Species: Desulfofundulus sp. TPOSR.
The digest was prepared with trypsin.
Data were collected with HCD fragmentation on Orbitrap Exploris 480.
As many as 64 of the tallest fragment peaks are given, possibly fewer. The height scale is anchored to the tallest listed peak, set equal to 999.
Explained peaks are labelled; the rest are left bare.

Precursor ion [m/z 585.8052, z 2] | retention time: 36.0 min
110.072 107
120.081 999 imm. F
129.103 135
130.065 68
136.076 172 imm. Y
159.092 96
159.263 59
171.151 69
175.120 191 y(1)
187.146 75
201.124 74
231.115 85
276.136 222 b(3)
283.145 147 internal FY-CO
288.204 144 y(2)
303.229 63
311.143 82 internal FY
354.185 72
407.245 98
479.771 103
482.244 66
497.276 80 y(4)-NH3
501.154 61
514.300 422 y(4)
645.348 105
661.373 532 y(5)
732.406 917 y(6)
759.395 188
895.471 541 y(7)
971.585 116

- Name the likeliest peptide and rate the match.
  GAFYAFPEIR
P(correct): 99%

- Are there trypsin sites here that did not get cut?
  It has none.

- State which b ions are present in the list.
  b3.